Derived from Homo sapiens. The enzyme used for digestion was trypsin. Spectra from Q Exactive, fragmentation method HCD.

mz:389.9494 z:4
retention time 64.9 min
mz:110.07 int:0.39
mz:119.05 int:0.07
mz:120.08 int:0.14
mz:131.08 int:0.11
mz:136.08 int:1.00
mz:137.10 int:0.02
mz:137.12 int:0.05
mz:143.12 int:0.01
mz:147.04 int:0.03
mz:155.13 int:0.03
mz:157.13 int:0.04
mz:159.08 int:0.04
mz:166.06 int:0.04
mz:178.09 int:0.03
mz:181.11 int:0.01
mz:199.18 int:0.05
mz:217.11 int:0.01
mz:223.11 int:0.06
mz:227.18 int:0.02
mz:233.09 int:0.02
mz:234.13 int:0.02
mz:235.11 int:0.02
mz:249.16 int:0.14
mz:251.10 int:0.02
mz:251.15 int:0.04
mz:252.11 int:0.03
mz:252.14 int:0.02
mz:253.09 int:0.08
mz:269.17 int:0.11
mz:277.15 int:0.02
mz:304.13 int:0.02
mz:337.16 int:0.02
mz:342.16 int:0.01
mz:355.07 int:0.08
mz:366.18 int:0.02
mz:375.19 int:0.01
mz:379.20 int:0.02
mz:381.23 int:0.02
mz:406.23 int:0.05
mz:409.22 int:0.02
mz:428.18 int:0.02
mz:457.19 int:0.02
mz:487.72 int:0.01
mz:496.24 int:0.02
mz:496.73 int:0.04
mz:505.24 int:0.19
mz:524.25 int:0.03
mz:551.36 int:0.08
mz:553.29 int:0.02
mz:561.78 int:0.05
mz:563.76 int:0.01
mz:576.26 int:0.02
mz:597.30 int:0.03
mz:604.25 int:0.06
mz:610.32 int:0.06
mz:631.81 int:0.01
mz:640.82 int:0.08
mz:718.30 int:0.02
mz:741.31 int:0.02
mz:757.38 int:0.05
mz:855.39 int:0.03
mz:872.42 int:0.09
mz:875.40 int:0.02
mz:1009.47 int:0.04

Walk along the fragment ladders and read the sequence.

Precursor m/z 389.9494 at 4+ works out to 1555.768 Da neutral mass.

We read the y series from the C-terminus, starting from water plus a proton (19.018):
y1 155.13: +136.11 = K(+8.01)
y2 269.17: +114.04 = N
y3 406.23: +137.06 = H
y4 553.29: +147.06 = F
y5 610.32: +57.03 = G
y6 757.38: +147.06 = F
y7 872.42: +115.04 = D
y8 1009.47: +137.05 = H
Going from the last y ion to the whole peptide (MH+): 547.31 = a gap of unknown composition

Putting the steps together: [gap 547.31]HDFGFHNK(+8). This is not a full sequence.

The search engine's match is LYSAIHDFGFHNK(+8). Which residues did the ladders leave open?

547.31 = LYSAI (calculated 547.301)
Calculated mass 1555.766 Da; observed 1555.768 Da.

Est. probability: 99%
Peaks accounted for:
y1	155.13
y2	269.17
y3	406.23
y4	553.29
y5	610.32
y6	757.38
y6++	379.20
y7	872.42
y8	1009.47
y8++	505.24
y8+++	337.16
y9++	561.78
y10++	597.30
y11++	640.82
b2	277.15
y1-H2O	137.12
y2-NH3	252.14
y7-NH3	855.39
y8-H2O++	496.24
y8-NH3++	496.73
y11-H2O++	631.81
a2	249.16
SA-CO internal	131.08
SA internal	159.08
YS-CO internal	223.11
YS-H2O internal	233.09
YS internal	251.10
IH internal	251.15
HN internal	252.11
HD internal	253.09
GFH internal	342.16
IHD internal	366.18
SAIH internal	409.22
HDFG internal	457.19
Imm-H	110.07
Imm-F	120.08
Imm-Y	136.08